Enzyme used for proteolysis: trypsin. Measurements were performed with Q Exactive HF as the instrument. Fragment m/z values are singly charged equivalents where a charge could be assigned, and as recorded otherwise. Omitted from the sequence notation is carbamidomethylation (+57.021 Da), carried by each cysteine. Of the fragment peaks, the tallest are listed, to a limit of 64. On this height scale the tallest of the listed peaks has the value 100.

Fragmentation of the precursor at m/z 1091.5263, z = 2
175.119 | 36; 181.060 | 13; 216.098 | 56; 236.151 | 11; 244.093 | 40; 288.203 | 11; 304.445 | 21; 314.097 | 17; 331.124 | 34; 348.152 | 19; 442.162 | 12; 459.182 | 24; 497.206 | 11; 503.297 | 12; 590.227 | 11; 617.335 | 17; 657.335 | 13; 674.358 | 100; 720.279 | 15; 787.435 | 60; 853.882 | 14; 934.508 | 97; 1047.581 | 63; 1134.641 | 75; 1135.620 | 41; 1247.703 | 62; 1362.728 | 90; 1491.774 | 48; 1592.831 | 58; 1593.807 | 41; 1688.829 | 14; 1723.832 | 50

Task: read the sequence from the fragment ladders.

The uncharged mass of the precursor at m/z 1091.5263 (2+) is 2181.038 Da.

Series: y; read from: C-terminus; start: water plus a proton (19.018):
y1 175.119: +156.101 = R
y2 288.203: +113.084 = L/I
y4 503.297: +215.094 = a gap that may be N + T, or Q + S (this step gives no order)
y5 617.335: +114.038 = N
y6 674.358: +57.023 = G
y7 787.435: +113.077 = L/I
y8 934.508: +147.073 = F
y9 1047.581: +113.073 = L/I
y11 1247.703: +200.122 = a gap that may be L/I + S, or T + V (this step gives no order)
y12 1362.728: +115.025 = D
y13 1491.774: +129.046 = E
y14 1592.831: +101.057 = T
What is left from the last y ion to MH+: 589.21 = residues left unassigned

b series, reading in from the N-terminus, initial value a proton (1.007):
b2 216.098: +215.091 = a gap that may be N + T, or Q + S (this step gives no order)
b3 331.124: +115.026 = D
b4 459.182: +128.058 = Q
b5 590.227: +131.045 = M

These steps get as far as <215.091>DQMTED<200.122>LFLGN<215.094>LR, leaving the gaps open. Each L may be isoleucine.

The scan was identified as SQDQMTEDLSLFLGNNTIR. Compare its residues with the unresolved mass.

- SQ: calculated 215.091, observed 215.091
- LS: calculated 200.116, observed 200.122
- NT: calculated 215.091, observed 215.094
Calculated mass 2181.037 Da; observed 2181.038 Da.

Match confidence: almost certain, 99%
Fragment annotation: 175.119 [y1], 288.203 [y2], 503.297 [y4], 617.335 [y5], 674.358 [y6], 787.435 [y7], 934.508 [y8], 1047.581 [y9], 1134.641 [y10], 1247.703 [y11], 1362.728 [y12], 1491.774 [y13], 1592.831 [y14], 216.098 [b2], 331.124 [b3], 459.182 [b4], 590.227 [b5], 657.335 [y6-NH3], 314.097 [b3-NH3], 442.162 [b4-NH3], 244.093 [internal QD]